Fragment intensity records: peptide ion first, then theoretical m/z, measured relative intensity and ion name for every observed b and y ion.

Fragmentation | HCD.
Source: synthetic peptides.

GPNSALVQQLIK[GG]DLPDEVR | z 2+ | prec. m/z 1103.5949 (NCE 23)
<peaks>
175.119 <13%> "y1"
274.187 <8%> "y2"
403.230 <9%> "y3"
427.194 <5%> "b5"
518.257 <3%> "y4"
540.278 <13%> "b6"
615.310 <100%> "y5"
639.346 <29%> "b7"
728.394 <45%> "y6"
767.405 <15%> "b8"
843.421 <42%> "y7"
890.502 <7%> "y14^2"
895.463 <13%> "b9"
926.020 <6%> "y15^2"
969.536 <9%> "y16^2"
1008.547 <23%> "b10"
1026.558 <8%> "y17^2"
1075.084 <10%> "y18^2"
1085.559 <54%> "y8"
1121.631 <40%> "b11"
1198.643 <26%> "y9"
1311.727 <13%> "y10"
1363.769 <30%> "b12"
1439.785 <16%> "y11"
1478.796 <26%> "b13"
1567.844 <25%> "y12"
1591.880 <50%> "b14"
1666.912 <12%> "y13"
1779.996 <5%> "y14"
1803.960 <4%> "b16"
</peaks>

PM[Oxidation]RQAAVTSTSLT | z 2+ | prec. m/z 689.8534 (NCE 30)
<peaks>
120.066 <14%> "y1"
233.150 <40%> "y2"
320.182 <10%> "y3"
336.168 <24%> "b6^2"
385.703 <31%> "b7^2"
401.197 <10%> "b3"
421.229 <7%> "y4"
436.226 <79%> "b8^2"
479.742 <48%> "b9^2"
508.261 <10%> "y5"
529.255 <19%> "b4"
530.266 <26%> "b10^2"
573.782 <40%> "b11^2"
600.292 <24%> "b5"
609.309 <17%> "y6"
630.324 <24%> "b12^2"
671.329 <62%> "b6"
770.398 <100%> "b7"
871.445 <52%> "b8"
958.477 <29%> "b9"
1059.525 <29%> "b10"
1146.557 <36%> "b11"
</peaks>

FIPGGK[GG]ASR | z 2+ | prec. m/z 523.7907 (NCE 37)
<peaks>
175.119 <4%> "y1"
261.160 <3%> "b2"
262.151 <2%> "y2"
288.167 <1%> "y4^2"
316.677 <1%> "y5^2"
333.188 <4%> "y3"
345.188 <2%> "y6^2"
393.714 <100%> "y7^2"
575.326 <3%> "y4"
632.347 <13%> "y5"
689.369 <49%> "y6"
786.422 <74%> "y7"
</peaks>

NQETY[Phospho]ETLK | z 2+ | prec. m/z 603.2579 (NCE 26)
<peaks>
147.113 <27%> "y1"
243.109 <78%> "b2"
260.197 <4%> "y2"
361.245 <6%> "y3"
372.151 <20%> "b3"
417.686 <7%> "y6^2"
473.199 <6%> "b4"
490.287 <5%> "y4"
546.236 <18%> "y8^2"
733.317 <29%> "y5"
834.365 <100%> "y6"
963.407 <57%> "y7"
</peaks>

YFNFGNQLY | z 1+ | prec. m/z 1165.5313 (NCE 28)
<peaks>
182.081 <11%> "y1"
295.165 <4%> "y2"
311.139 <33%> "b2"
423.224 <11%> "y3"
425.182 <100%> "b3"
537.267 <7%> "y4"
572.250 <31%> "b4"
594.288 <5%> "y5"
629.272 <18%> "b5"
741.357 <21%> "y6"
743.315 <34%> "b6"
855.400 <11%> "y7"
871.373 <54%> "b7"
984.457 <27%> "b8"
1002.468 <2%> "y8"
</peaks>

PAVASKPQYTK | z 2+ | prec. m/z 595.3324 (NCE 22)
<peaks>
147.113 <12%> "y1"
169.097 <47%> "b2"
248.160 <14%> "y2"
268.166 <52%> "b3"
339.203 <37%> "b4"
411.224 <6%> "y3"
426.235 <14%> "b5"
461.753 <5%> "y8^2"
471.756 <3%> "b9^2"
511.287 <100%> "y9^2"
522.280 <15%> "b10^2"
546.806 <38%> "y10^2"
554.330 <33%> "b6"
636.335 <58%> "y5"
764.430 <14%> "y6"
779.441 <6%> "b8"
851.462 <42%> "y7"
922.499 <53%> "y8"
942.504 <10%> "b9"
1021.568 <25%> "y9"
1043.552 <10%> "b10"
1092.605 <7%> "y10"
</peaks>

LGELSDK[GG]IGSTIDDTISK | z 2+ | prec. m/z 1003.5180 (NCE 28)
<peaks>
147.113 <5%> "y1"
171.113 <2%> "b2"
234.145 <20%> "y2"
300.155 <23%> "b3"
347.229 <7%> "y3"
413.239 <7%> "b4"
448.277 <10%> "y4"
563.304 <10%> "y5"
615.298 <9%> "b6"
678.330 <14%> "y6"
696.372 <5%> "y12^2"
791.415 <10%> "y7"
797.402 <14%> "y14^2"
853.944 <11%> "y15^2"
857.436 <23%> "b7"
892.462 <14%> "y8"
918.465 <6%> "y16^2"
946.976 <16%> "y17^2"
970.520 <35%> "b8"
979.494 <16%> "y9"
1027.542 <8%> "b9"
1036.516 <100%> "y10"
1114.574 <5%> "b10"
1149.600 <39%> "y11"
1215.622 <4%> "b11"
1328.706 <4%> "b12"
1391.738 <14%> "y12"
1506.765 <13%> "y13"
1558.760 <5%> "b14"
1593.797 <12%> "y14"
</peaks>

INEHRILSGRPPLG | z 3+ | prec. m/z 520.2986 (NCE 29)
<peaks>
228.134 <8%> "b2"
325.672 <5%> "b5^2"
357.177 <2%> "b3"
382.214 <9%> "b6^2"
383.229 <4%> "y4"
438.756 <8%> "b7^2"
482.272 <2%> "b8^2"
533.330 <8%> "y10^2"
596.352 <4%> "y6"
601.859 <34%> "y11^2"
650.337 <4%> "b5"
666.381 <49%> "y12^2"
683.383 <19%> "y7"
723.402 <100%> "y13^2"
763.421 <3%> "b6"
796.468 <6%> "y8"
909.552 <2%> "y9"
</peaks>

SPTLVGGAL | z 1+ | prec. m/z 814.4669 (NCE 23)
<peaks>
286.140 <4%> "b3"
317.182 <2%> "y4"
399.224 <34%> "b4"
416.250 <17%> "y5"
498.292 <93%> "b5"
529.334 <10%> "y6"
555.314 <25%> "b6"
612.335 <23%> "b7"
630.382 <6%> "y7"
683.372 <100%> "b8"
727.435 <2%> "y8"
</peaks>

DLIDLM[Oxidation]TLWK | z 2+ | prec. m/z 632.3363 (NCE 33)
<peaks>
147.113 <11%> "y1"
229.118 <100%> "b2"
333.192 <30%> "y2"
342.202 <9%> "b3"
404.225 <3%> "y6^2"
446.276 <8%> "y3"
457.229 <8%> "b4"
518.281 <3%> "y8^2"
547.324 <15%> "y4"
570.313 <2%> "b5"
694.359 <19%> "y5"
807.443 <28%> "y6"
818.396 <1%> "b7"
922.470 <81%> "y7"
1035.554 <33%> "y8"
</peaks>

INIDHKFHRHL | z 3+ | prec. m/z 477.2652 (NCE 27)
<peaks>
228.134 <15%> "b2"
269.161 <3%> "y2"
419.246 <2%> "y6^2"
425.262 <3%> "y3"
487.775 <25%> "y7^2"
545.289 <21%> "y8^2"
562.321 <5%> "y4"
593.304 <6%> "b5"
601.831 <45%> "y9^2"
649.847 <10%> "b10^2"
658.852 <100%> "y10^2"
709.389 <8%> "y5"
837.484 <3%> "y6"
</peaks>

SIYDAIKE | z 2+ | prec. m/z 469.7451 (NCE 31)
<peaks>
148.060 <7%> "y1"
201.123 <36%> "b2"
276.155 <100%> "y2"
364.187 <1%> "b3"
369.687 <4%> "y6^2"
389.239 <15%> "y3"
460.277 <24%> "y4"
479.214 <2%> "b4"
550.251 <1%> "b5"
575.304 <30%> "y5"
738.367 <90%> "y6"
</peaks>

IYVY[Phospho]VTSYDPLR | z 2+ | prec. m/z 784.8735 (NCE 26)
<peaks>
175.119 <7%> "y1"
277.155 <89%> "b2"
376.223 <17%> "b3"
385.256 <55%> "y3"
500.283 <31%> "y4"
619.253 <34%> "b4"
646.800 <100%> "y10^2"
663.346 <10%> "y5"
718.321 <15%> "b5"
728.331 <53%> "y11^2"
750.378 <55%> "y6"
851.426 <83%> "y7"
950.494 <49%> "y8"
1193.524 <87%> "y9"
1292.592 <78%> "y10"
</peaks>